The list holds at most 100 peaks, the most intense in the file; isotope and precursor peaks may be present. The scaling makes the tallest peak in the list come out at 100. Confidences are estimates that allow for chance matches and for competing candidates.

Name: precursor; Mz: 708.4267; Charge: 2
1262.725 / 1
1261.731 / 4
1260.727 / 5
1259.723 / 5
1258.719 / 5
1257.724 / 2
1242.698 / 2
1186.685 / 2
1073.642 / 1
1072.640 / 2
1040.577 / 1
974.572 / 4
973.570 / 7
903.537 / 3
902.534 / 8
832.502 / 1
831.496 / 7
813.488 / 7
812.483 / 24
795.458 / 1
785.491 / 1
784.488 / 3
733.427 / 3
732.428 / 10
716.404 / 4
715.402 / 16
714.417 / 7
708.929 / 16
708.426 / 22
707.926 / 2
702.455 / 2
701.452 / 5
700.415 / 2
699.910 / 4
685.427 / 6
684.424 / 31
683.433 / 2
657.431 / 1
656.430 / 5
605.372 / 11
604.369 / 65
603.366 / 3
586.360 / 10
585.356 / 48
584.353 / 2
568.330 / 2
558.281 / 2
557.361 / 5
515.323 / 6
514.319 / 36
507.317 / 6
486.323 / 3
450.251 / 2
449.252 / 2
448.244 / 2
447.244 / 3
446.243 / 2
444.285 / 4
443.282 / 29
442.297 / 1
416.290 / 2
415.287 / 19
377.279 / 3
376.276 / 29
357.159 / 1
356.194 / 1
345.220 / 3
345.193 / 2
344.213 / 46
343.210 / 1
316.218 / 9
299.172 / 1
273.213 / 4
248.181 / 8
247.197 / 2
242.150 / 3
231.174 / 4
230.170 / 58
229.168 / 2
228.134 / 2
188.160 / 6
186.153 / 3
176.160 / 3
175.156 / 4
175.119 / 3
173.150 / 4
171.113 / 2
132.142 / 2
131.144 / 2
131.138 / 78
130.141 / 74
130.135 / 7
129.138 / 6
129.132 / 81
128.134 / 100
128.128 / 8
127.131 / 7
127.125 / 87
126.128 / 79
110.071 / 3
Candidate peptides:
1. [+229.1629]-NVAAVQPMK[+229.1629] (99%)
PTMs: a TMT 6/10/11-plex tag on the N-terminus and a TMT 6/10/11-plex tag on K9 | Monoisotopic mass: 1414.8372 Da | Mass error: +1.2 ppm | Intensity explained: 92% | Cleavages seen: 8 of 8 | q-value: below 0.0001 | Protein match: Ribosome quality control complex subunit NEMF (NEMF, O60524) | Residues: 861-869 | Precursor neutral mass: 1414.839 Da
Labelled peaks: reporter ion (126.128), reporter ion (127.125), reporter ion (127.131), reporter ion (128.128), reporter ion (128.134), reporter ion (129.132), reporter ion (129.138), reporter ion (130.135), reporter ion (130.141), reporter ion (131.138), reporter ion (131.144), reporter ion isotope (132.142), internal-VA (171.113), internal-VQ (228.134), cleaved tag (230.170), cleaved tag isotope (231.174), internal-VAA (242.150), internal-AVQ (299.172), a1 (316.218), b1 (344.213), b1 isotope (345.220), internal-QPM (357.159), y1 (376.276), y1 isotope (377.279), a2 (415.287), a2 isotope (416.290), b2 (443.282), b2 isotope (444.285), a3 (486.323), y2 (507.317), b3 (514.319), b3 isotope (515.323), a4 (557.361), b4-17 (568.330), b4 (585.356), y3-18 (586.360), y3 (604.369), y3 isotope (605.372), a5 (656.430), a5 isotope (657.431), b5 (684.424), b5 isotope (685.427), precursor-17^2+ (699.910), precursor-17^2+ isotope (700.415), precursor^2+ (708.426), precursor^2+ isotope (708.929), y4-18 (714.417), y4-17 (715.402), y4-17 isotope (716.404), y4 (732.428), y4 isotope (733.427), a6 (784.488), a6 isotope (785.491), b6-17 (795.458), b6 (812.483), b6 isotope (813.488), y5 (831.496), y5 isotope (832.502), y6 (902.534), y6 isotope (903.537), y7 (973.570), y7 isotope (974.572), b8 (1040.577), y8 (1072.640), y8 isotope (1073.642)

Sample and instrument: The analysed material came from Homo sapiens. Protein cleavage by trypsin. Spectra were acquired by HCD fragmentation; the instrument was LTQ Orbitrap.